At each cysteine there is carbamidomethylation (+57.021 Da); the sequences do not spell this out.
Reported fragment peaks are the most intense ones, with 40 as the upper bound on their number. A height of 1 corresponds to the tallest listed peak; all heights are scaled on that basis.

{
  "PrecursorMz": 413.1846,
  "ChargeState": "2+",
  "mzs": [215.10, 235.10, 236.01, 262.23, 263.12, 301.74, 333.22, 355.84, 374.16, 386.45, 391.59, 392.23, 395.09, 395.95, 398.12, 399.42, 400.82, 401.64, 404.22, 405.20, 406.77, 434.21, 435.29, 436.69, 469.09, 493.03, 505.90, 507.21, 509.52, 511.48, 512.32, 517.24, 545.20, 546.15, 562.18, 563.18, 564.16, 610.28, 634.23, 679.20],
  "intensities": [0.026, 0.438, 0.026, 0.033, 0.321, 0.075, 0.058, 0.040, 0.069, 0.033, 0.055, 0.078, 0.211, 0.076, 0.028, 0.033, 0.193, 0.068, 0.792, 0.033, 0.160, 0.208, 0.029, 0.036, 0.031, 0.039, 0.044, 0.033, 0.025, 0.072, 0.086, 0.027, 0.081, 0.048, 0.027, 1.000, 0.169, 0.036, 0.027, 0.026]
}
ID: DFETADK, confident, 99%
PTMs: none | Elemental formula: C35H52N8O15 | Matched intensity: 65% | Backbone bonds with an ion: 5 of 6 | Precursor neutral mass: 824.355 Da
Assigned peaks: 262.23 is y2, 333.22 is y3, 434.21 is y4, 563.18 is y5, 263.12 is b2, 392.23 is b3, 493.03 is b4, 679.20 is b6, 545.20 is y5-H2O, 374.16 is b3-H2O, 235.10 is a2, 404.22 is p-H2O²⁺, 435.29 is y4 M+1

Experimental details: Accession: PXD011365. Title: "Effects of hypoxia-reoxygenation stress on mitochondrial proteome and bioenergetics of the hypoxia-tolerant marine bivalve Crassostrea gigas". The sample originates from Magallana gigas. Recorded for this sample: material: gill mitochondria; extract: phosphoprotein-enriched mitochondrial proteins. Proteolysis was carried out with trypsin. Fragment m/z values are accurate only to about 0.5.